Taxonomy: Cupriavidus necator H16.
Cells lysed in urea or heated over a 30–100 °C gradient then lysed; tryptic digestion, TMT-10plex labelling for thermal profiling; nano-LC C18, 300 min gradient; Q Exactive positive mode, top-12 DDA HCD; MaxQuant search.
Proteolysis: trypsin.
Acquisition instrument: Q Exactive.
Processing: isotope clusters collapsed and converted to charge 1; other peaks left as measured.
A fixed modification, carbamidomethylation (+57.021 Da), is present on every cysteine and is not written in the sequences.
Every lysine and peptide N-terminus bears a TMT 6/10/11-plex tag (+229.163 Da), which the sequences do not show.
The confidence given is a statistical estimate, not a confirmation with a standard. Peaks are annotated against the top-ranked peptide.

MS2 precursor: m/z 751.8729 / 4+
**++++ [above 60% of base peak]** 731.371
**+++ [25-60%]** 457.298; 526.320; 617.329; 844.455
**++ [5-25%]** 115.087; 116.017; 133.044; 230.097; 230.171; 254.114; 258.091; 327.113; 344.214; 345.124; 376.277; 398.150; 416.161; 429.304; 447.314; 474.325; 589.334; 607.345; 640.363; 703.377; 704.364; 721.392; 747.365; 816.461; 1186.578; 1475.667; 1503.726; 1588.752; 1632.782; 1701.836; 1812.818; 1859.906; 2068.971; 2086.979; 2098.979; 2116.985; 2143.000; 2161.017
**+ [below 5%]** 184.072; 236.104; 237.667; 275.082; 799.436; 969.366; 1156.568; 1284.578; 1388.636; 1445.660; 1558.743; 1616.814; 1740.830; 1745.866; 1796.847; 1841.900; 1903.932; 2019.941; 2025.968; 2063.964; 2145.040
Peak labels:
ion	m/z
b4	731.371
b5	844.455
b3	617.329
b2	457.298
b1	344.214
intact tag	230.171
y1	376.277
a5	816.461
internal-PC	258.091
y2	447.314
b14	1812.818
y4	721.392
imm. C(cam)	133.044
internal-PC-CO	230.097
y3	607.345
y18	2161.017
y4-H2O	703.377
y4-NH3	704.364
internal-PCS	345.124
a3	589.334
internal-PCSA	416.161
internal-PCS-H2O	327.113
a2	429.304
y18-H2O	2143.000
y13	1632.782
prec-H2O++++	747.365
internal-CN	275.082
y16	1903.932
y17	2063.964
y14	1745.866
Top hit: NLCNIPCSALLSSDITASVNCAK, carrying a potassium ion in place of a proton (+37.956 Da) at an undetermined site
Estimated confidence: 90%
Protein match: Lysozyme C (LYZ, P00698) | Location: 92-114 | Species: Gallus gallus | Observed mass: 3003.462 Da